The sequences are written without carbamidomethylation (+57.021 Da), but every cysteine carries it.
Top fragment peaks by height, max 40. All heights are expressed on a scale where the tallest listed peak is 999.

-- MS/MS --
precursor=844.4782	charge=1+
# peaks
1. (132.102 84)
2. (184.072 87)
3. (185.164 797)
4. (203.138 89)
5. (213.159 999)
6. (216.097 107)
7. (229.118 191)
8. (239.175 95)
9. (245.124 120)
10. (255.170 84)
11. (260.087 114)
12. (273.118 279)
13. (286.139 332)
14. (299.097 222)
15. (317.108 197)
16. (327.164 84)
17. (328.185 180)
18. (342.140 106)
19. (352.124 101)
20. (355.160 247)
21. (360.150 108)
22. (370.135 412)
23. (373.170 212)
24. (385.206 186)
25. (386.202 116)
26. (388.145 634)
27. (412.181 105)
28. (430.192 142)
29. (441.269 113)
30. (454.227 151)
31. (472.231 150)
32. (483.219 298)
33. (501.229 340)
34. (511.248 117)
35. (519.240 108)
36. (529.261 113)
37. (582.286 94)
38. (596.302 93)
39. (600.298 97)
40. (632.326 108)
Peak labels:
* 132.102 = y1 +L
* 203.138 = y2 +A
* 519.240 = y6
* 632.326 = y7 +I
* 213.159 = b2 +IV
* 441.269 = b4 +ID
* 386.202 = y5-H2O
* 501.229 = y6-H2O
* 185.164 = a2
* 216.097 = SGA internal
* 260.087 = DGS internal
* 273.118 = GSGA internal
* 286.139 = IDG internal
* 317.108 = DGSG internal
* 328.185 = VID internal
* 373.170 = IDGS internal
* 385.206 = VIDG internal
Proposed sequence: IVIDGSGAL, likely; else VLLDGTNL, unlikely; else LVIDLGGGT, unlikely
The evidence is split between these peptides.
Precursor neutral mass: 843.471 Da

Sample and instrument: Enzyme field: none; sample not digested. The spectra were recorded on Orbitrap Fusion Lumos.